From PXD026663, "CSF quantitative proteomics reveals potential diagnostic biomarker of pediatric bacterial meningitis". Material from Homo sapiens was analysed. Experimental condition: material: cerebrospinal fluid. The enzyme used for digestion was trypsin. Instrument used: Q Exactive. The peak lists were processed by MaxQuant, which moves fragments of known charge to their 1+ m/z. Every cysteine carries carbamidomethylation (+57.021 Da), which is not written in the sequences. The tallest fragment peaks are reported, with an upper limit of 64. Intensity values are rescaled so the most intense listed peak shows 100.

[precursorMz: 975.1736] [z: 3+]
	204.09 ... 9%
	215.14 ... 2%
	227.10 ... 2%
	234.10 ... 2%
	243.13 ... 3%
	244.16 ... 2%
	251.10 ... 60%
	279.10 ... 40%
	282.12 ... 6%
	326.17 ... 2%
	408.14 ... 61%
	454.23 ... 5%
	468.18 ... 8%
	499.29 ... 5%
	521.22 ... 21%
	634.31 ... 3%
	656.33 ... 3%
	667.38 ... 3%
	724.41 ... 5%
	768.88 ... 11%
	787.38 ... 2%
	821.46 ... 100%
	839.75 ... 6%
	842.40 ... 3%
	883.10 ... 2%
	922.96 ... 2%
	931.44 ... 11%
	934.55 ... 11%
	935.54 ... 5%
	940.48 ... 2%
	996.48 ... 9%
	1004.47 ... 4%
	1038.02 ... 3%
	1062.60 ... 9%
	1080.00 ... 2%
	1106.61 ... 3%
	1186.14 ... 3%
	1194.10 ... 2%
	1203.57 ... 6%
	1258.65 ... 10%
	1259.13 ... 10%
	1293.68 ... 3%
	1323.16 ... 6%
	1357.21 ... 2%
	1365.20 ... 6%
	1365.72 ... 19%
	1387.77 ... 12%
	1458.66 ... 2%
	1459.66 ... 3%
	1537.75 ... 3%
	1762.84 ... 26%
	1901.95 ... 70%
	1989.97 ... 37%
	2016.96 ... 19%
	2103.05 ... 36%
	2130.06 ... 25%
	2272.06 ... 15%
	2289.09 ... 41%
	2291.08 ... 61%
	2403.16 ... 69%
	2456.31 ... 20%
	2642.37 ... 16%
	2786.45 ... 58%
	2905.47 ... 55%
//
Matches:
- HGSGESSAPLRVETQPEVQLPGPAPNLR - strong, 90%
Chemical formula: C125H203N39O42 | Monoisotopic mass: 2922.4948 Da | Error: +1.4 ppm | Explained intensity: 36% | Protein: Neogenin (NEO1, Q92859) | Protein positions: 519-546 | Precursor neutral mass: 2922.499 Da | Order not fixed by the main ion series: G4-E5, S6-Q15, P16-E17, P23-A24, P25-R28
Marked peaks: [(499.29, "y4"), (667.38, "y6"), (724.41, "y7"), (821.46, "y8"), (934.55, "y9"), (1062.60, "y10"), (1387.77, "y13"), (2456.31, "y23"), (2642.37, "y25"), (1365.20, "y26++"), (2786.45, "y27"), (282.12, "b3"), (468.18, "b5"), (768.88, "b15++"), (1762.84, "b17"), (931.44, "b18++"), (1989.97, "b19"), (2103.05, "b20"), (326.17, "int(PEV)"), (454.23, "int(QPEV)")]